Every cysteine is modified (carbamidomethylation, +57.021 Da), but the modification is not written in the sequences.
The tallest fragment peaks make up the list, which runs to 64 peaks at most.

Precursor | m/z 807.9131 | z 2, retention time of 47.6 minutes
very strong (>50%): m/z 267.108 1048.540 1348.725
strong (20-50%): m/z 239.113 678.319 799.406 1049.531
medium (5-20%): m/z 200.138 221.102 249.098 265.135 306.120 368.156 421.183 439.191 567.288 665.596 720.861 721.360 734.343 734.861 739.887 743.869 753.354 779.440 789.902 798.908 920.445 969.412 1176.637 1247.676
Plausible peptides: {"HETAKPGDNVGLNIK with a sodium ion in place of a proton (+21.982 Da) (unlocalised)": "90%"}
Precursor neutral mass: 1613.812 Da
Peak identities:
1048.540 y10
267.108 b2
1348.725 y13
239.113 a2
799.406 prec-NH3++
678.319 b13++
249.098 b2-H2O
798.908 prec-H2O++
567.288 b5
1176.637 y11
1247.676 y12
734.861 b14++
421.183 b4-H2O
439.191 b4
721.360 b7
368.156 b3
200.138 int AK

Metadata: Digest: trypsin. The peptides were measured on Orbitrap Fusion.